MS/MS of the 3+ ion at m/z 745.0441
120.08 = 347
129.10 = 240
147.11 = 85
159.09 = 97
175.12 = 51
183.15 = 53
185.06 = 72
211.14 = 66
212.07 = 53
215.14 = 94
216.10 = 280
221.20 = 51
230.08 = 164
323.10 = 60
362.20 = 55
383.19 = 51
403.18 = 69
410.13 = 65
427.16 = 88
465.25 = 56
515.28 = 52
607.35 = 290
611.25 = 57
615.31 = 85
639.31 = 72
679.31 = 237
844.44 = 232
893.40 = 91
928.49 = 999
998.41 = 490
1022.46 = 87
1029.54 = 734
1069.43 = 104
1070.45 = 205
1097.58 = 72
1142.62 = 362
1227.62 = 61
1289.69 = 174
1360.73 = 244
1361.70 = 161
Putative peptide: DNQSVDTIAFITPSHPSYLK (confidence 0.90)
PTMs: none; Formula: C100H153N25O33; Calculated monoisotopic mass: 2232.1063 Da; Explained intensity: 62%; Bonds covered: 8 of 19; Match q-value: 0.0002; Measured neutral mass: 2232.110 Da; Stretches of unproven order: D1-N2, Q3-I8, P13-H15, P16-L19
Peak identities: 120.08: Imm-F | 129.10: y1-H2O | 147.11: y1 | 212.07: b2-H2O | 215.14: int. TI | 216.10: int. QS | 230.08: b2 | 403.18: int. SVDT | 427.16: b4-H2O | 515.28: y9^2 | 607.35: y5 | 928.49: y8 | 1029.54: y9 | 1142.62: y10 | 1289.69: y11 | 1360.73: y12

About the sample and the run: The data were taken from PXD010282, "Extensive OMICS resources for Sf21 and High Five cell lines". Species listed for the study: Spodoptera frugiperda and Trichoplusia ni. Experimental condition: strain: High Five; material: cells; extract: tryptic peptides, high pH reversed-phase prefractionated; method: MaxQuant Andromeda peak list, HCD FTMS. Peptides were produced with trypsin as the protease. Fragments with a clear isotope pattern were recalculated as singly charged ions.